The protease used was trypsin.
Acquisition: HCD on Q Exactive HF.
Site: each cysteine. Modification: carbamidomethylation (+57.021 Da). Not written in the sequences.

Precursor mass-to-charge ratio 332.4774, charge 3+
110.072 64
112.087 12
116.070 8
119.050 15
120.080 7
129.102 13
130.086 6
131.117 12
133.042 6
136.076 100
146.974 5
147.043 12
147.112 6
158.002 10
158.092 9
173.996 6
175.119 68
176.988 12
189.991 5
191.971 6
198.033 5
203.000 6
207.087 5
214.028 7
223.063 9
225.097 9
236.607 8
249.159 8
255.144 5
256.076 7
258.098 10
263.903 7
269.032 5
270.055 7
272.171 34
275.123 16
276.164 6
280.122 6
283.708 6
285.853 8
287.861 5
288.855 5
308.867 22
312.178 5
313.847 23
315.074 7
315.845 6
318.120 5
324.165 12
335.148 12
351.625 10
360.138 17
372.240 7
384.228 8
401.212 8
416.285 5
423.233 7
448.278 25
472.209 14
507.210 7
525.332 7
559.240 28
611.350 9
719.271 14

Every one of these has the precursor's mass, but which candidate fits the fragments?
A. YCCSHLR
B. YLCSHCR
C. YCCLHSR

Best fit: B
Matches among the b and y ions: 1 for A, 8 for B and 1 for C.

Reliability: very high, 99%
Peak assignments:
imm(Y)	136.076
y1	175.119
imm(H)	110.072
y4	559.240
y5²⁺	360.138
y3	472.209
y5	719.271
y2	335.148
imm(R-NH3)	112.087
y5-NH3²⁺	351.625
y1-NH3	158.092
int SH	225.097
a2	249.159
y3²⁺	236.607
y4²⁺	280.122
imm(C(cam))	133.042
y2-NH3	318.120
int SH-H2O	207.087